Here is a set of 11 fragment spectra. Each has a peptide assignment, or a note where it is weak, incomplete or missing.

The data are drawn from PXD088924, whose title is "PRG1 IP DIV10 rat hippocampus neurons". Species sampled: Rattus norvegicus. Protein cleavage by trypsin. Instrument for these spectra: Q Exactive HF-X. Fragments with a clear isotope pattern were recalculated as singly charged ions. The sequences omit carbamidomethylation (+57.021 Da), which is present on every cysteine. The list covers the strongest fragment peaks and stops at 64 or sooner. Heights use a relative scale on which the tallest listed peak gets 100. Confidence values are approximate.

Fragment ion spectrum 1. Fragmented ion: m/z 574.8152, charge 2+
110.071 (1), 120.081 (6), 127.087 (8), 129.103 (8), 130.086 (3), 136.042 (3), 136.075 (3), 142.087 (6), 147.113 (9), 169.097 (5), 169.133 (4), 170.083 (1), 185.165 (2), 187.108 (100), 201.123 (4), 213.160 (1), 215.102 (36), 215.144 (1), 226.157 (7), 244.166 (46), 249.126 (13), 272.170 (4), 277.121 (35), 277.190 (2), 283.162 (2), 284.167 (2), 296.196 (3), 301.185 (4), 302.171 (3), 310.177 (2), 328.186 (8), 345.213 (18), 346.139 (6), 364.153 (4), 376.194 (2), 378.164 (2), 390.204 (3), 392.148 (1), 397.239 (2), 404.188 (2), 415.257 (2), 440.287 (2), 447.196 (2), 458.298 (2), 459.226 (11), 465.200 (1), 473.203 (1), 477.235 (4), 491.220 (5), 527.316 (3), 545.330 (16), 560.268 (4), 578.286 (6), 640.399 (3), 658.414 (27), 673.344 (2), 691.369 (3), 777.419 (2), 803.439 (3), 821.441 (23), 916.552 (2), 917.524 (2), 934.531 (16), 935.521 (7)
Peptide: VDLETLMSLK - 90%
Error: -0.0 ppm | Share of listed intensity explained: 40% | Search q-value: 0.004
Annotation: {"147.113": "y1", "821.441": "y7", "934.531": "y8", "215.102": "b2", "328.186": "b3", "129.103": "y1-H2O", "130.086": "y1-NH3", "803.439": "y7-H2O", "310.177": "b3-H2O", "187.108": "a2"}

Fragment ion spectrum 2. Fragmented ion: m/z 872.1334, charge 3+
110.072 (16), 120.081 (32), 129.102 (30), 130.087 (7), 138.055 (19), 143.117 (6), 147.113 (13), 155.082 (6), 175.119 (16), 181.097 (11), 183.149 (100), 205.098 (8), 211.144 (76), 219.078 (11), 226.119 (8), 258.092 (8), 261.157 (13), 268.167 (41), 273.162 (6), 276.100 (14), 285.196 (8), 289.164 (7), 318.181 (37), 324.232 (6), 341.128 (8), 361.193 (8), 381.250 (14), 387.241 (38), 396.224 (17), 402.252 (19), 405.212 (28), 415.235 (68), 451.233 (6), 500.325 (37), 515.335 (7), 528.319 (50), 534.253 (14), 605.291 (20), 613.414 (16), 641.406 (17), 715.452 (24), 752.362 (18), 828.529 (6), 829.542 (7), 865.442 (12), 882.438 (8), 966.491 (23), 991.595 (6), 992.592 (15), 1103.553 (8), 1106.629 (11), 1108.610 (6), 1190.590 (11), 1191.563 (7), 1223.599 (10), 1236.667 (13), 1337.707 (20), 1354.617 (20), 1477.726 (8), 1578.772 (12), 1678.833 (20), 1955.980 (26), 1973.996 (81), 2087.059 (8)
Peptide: IPIGFIPLGQTSSLSHTLFAESGNK - 99%
Error: -0.7 ppm | Share of listed intensity explained: 69% | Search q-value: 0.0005
Annotation: {"147.113": "y1", "261.157": "y2", "318.181": "y3", "405.212": "y4", "534.253": "y5", "605.291": "y6", "752.362": "y7", "865.442": "y8", "966.491": "y9", "1103.553": "y10", "1190.590": "y11", "1477.726": "y14", "1578.772": "y15", "882.438": "y17++", "1973.996": "y19", "2087.059": "y20", "211.144": "b2", "324.232": "b3", "381.250": "b4", "528.319": "b5", "641.406": "b6", "129.102": "y1-H2O", "130.087": "y1-NH3", "1955.980": "y19-H2O", "183.149": "a2", "500.325": "a5", "205.098": "internal GF", "268.167": "internal PIG", "396.224": "internal PLGQ", "415.235": "internal PIGF", "110.072": "imm H", "120.081": "imm F"}

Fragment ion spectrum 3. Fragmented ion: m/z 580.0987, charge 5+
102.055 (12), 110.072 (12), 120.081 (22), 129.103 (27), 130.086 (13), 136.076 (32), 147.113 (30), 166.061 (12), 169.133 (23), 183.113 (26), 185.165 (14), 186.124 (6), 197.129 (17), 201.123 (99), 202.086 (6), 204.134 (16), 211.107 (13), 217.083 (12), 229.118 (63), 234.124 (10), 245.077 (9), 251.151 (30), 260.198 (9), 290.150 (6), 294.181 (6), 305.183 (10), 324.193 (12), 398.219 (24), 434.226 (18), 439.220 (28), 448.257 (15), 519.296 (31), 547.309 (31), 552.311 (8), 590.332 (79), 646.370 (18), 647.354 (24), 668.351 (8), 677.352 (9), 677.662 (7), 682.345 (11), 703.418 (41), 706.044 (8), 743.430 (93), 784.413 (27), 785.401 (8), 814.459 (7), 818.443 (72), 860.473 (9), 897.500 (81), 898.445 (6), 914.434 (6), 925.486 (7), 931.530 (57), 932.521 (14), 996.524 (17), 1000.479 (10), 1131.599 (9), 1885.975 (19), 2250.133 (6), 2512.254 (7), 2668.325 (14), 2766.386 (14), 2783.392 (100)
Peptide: IDRPEAISEERLREMFGLYGQTTGK - 90%
Error: +0.8 ppm | Share of listed intensity explained: 38% | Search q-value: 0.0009
Annotation: {"147.113": "y1", "204.134": "y2", "305.183": "y3", "434.226": "y8++", "1885.975": "y16", "2512.254": "y22", "2668.325": "y23", "2783.392": "y24", "229.118": "b2", "682.345": "b6", "398.219": "b7++", "677.352": "b17+++", "898.445": "b23+++", "129.103": "y1-H2O", "130.086": "y1-NH3", "186.124": "y2-H2O", "2766.386": "y24-NH3", "211.107": "b2-H2O", "201.123": "a2", "102.055": "imm E", "120.081": "imm F", "136.076": "imm Y"}

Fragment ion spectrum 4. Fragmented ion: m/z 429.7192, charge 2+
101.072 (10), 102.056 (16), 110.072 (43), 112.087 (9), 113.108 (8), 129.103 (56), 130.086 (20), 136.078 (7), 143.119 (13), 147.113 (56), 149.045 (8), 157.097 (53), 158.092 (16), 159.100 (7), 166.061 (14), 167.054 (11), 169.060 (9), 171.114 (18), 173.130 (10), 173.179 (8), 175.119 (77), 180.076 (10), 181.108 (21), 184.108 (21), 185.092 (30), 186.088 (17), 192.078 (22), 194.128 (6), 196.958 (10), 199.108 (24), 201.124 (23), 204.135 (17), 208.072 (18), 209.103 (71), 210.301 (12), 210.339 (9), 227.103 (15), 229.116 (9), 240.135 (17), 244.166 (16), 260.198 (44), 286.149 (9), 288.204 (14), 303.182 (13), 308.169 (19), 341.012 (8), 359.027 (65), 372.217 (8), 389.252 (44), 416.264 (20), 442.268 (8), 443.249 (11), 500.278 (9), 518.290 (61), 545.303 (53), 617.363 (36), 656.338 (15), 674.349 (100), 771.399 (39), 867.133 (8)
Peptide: SPEEIQR - 99%
Error: -0.5 ppm | Share of listed intensity explained: 32% | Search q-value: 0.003
Annotation: {"175.119": "y1", "303.182": "y2", "416.264": "y3", "545.303": "y4", "674.349": "y5", "771.399": "y6", "185.092": "b2", "158.092": "y1-NH3", "286.149": "y2-NH3", "656.338": "y5-H2O", "157.097": "a2", "101.072": "imm Q", "102.056": "imm E", "112.087": "imm R-NH3"}

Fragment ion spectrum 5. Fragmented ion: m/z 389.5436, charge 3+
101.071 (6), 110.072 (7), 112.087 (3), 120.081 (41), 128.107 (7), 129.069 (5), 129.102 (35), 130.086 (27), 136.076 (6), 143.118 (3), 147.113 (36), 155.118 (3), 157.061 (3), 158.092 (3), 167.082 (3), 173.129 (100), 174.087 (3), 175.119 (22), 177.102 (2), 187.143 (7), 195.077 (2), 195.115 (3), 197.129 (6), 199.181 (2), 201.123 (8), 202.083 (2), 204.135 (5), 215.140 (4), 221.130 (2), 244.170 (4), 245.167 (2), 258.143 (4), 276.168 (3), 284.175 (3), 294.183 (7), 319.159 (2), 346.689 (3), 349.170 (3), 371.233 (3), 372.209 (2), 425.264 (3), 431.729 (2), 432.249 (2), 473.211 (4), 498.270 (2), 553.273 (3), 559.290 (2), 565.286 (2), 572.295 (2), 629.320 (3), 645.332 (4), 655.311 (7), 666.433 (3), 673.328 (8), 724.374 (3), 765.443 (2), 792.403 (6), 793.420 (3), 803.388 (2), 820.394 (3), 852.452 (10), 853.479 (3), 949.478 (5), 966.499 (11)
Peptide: SLNSDRVTFK - 99%
Error: -0.1 ppm | Share of listed intensity explained: 64% | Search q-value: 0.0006
Annotation: {"147.113": "y1", "294.183": "y2", "852.452": "y7", "966.499": "y8", "201.123": "b2", "673.328": "b6", "129.102": "y1-H2O", "130.086": "y1-NH3", "276.168": "y2-H2O", "949.478": "y8-NH3", "655.311": "b6-H2O", "173.129": "a2", "645.332": "a6", "174.087": "internal NS-CO", "202.083": "internal NS", "473.211": "internal NSDR", "112.087": "imm R-NH3", "120.081": "imm F"}

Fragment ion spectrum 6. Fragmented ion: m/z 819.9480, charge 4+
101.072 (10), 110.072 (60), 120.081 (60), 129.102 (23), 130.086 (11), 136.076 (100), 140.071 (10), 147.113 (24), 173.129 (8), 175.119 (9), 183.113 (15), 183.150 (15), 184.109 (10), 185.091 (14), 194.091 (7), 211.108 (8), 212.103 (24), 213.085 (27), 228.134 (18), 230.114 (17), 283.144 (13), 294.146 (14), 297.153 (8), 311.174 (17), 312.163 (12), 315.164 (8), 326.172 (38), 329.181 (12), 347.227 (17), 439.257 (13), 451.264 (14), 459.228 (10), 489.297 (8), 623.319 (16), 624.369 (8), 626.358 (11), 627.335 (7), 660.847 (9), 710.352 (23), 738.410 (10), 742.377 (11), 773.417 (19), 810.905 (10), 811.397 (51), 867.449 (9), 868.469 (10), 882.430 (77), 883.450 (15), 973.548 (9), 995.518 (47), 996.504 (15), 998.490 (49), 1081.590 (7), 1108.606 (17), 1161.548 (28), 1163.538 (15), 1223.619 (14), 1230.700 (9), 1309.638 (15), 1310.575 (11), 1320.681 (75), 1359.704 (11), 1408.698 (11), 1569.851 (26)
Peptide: LNSVQSSERPLFLVHPIEGSITVFHSLAAK - 90%
Error: -1.1 ppm | Share of listed intensity explained: 25% | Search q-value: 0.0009
Annotation: {"147.113": "y1", "489.297": "y5", "626.358": "y6", "773.417": "y7", "973.548": "y9", "1230.700": "y12", "1359.704": "y13", "1569.851": "y15", "228.134": "b2", "315.164": "b3", "129.102": "y1-H2O", "130.086": "y1-NH3", "1081.590": "y20-NH3++", "211.108": "b2-NH3", "297.153": "b3-H2O", "101.072": "imm Q", "110.072": "imm H", "120.081": "imm F"}

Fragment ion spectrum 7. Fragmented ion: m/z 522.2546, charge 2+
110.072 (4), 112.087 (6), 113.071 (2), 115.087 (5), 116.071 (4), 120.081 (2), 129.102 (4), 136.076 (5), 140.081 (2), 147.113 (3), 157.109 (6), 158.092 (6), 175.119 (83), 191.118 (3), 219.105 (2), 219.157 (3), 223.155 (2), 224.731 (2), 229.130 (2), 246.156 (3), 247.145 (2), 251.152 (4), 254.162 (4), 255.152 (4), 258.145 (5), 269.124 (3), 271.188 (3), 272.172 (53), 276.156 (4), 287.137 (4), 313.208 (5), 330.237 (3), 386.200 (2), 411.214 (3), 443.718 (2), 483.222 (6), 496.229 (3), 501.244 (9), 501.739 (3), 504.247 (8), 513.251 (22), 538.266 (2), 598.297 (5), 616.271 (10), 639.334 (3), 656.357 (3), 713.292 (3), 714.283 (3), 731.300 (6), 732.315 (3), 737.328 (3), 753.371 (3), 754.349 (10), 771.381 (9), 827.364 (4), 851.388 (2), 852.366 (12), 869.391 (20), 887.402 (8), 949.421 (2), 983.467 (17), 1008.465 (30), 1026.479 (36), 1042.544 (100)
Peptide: RRDYYDR - 99%
Error: +0.2 ppm | Share of listed intensity explained: 33% | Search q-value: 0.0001
Annotation: {"175.119": "y1", "616.271": "y4", "731.300": "y5", "887.402": "y6", "313.208": "b2", "869.391": "b6", "157.109": "y1-H2O", "158.092": "y1-NH3", "713.292": "y5-H2O", "411.214": "b3-NH3", "852.366": "b6-NH3", "513.251": "prec-H2O++", "112.087": "imm R-NH3", "136.076": "imm Y"}

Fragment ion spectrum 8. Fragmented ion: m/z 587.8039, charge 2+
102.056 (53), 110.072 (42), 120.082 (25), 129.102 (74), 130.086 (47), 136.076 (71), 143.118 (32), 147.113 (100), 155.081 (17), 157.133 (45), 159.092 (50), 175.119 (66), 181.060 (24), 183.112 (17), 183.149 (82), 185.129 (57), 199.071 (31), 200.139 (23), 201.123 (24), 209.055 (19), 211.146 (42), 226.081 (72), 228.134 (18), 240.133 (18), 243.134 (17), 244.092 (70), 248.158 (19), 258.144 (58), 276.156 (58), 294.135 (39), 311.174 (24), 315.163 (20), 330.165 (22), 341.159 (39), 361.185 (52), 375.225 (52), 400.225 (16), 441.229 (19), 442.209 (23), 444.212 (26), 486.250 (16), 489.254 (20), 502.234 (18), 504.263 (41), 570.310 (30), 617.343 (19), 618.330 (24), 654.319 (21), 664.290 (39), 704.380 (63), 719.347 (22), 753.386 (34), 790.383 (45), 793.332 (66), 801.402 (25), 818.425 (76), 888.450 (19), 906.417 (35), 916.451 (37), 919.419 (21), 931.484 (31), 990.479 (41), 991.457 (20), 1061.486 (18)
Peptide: ENINSLEVEK - 99%
Error: +4.7 ppm | Share of listed intensity explained: 36% | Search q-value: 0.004
Annotation: {"147.113": "y1", "276.156": "y2", "375.225": "y3", "504.263": "y4", "617.343": "y5", "704.380": "y6", "818.425": "y7", "244.092": "b2", "129.102": "y1-H2O", "130.086": "y1-NH3", "258.144": "y2-H2O", "486.250": "y4-H2O", "801.402": "y7-NH3", "226.081": "b2-H2O", "102.056": "a1", "315.163": "internal INS", "330.165": "internal SLE"}

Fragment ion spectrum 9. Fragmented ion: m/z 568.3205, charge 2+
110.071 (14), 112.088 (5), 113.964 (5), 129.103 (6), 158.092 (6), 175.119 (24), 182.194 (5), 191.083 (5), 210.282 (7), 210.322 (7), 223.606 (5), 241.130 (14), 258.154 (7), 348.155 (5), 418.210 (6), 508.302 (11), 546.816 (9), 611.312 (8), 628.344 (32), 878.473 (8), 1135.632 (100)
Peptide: TRIHPVQER - 45%; alternatively TRLHPVQER - 45%
Mass alone cannot separate the I and L versions.
Annotation, assuming the first: {"175.119": "y1", "628.344": "y5", "878.473": "y7", "258.154": "b2", "508.302": "b4", "158.092": "y1-NH3", "611.312": "y5-NH3", "241.130": "b2-NH3", "1135.632": "prec", "110.071": "imm H", "112.088": "imm R-NH3"}

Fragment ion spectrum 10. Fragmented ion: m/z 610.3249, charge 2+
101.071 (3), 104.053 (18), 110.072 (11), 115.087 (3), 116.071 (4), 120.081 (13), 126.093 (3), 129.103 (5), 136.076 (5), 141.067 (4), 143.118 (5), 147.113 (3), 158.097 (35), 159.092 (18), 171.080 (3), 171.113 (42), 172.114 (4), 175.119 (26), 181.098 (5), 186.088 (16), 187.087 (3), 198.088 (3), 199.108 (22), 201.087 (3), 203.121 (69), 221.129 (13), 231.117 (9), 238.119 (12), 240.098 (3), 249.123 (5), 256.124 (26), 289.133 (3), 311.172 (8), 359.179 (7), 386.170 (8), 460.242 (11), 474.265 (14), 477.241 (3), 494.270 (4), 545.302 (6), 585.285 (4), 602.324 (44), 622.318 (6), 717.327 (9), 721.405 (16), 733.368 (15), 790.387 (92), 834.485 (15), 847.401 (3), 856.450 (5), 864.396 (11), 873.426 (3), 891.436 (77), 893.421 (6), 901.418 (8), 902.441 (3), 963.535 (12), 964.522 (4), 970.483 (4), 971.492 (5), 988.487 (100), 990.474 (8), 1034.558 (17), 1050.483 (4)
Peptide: NAAEIVQYGVR - 90%
Error: -0.4 ppm | Share of listed intensity explained: 14% | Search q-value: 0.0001
Annotation: {"175.119": "y1", "494.270": "y4", "721.405": "y6", "834.485": "y7", "963.535": "y8", "1034.558": "y9", "186.088": "b2", "386.170": "b4", "477.241": "y4-NH3", "240.098": "b3-NH3", "101.071": "imm Q", "136.076": "imm Y"}

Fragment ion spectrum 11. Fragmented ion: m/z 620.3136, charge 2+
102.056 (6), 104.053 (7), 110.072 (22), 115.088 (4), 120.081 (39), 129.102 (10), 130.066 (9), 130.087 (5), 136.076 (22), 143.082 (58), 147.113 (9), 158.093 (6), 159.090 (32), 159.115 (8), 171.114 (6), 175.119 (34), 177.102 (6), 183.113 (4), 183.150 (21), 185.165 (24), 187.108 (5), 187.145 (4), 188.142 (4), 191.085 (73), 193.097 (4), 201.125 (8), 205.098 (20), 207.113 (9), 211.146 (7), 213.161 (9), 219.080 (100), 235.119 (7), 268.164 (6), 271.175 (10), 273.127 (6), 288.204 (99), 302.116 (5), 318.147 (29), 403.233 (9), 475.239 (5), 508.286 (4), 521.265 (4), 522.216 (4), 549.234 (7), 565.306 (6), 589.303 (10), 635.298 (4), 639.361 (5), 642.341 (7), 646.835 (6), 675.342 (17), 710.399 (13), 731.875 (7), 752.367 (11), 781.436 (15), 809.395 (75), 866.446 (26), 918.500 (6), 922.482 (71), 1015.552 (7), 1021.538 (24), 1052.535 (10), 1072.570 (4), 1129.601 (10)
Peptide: SMVLGYWDIR - 99%
Error: +0.7 ppm | Share of listed intensity explained: 59% | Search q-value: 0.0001
Annotation: {"175.119": "y1", "288.204": "y2", "403.233": "y3", "589.303": "y4", "752.367": "y5", "809.395": "y6", "922.482": "y7", "1021.538": "y8", "219.080": "b2", "318.147": "b3", "158.093": "y1-NH3", "271.175": "y2-NH3", "191.085": "a2", "171.114": "internal LG", "185.165": "internal VL-CO", "213.161": "internal VL", "302.116": "internal WD", "104.053": "imm M", "136.076": "imm Y", "159.090": "imm W"}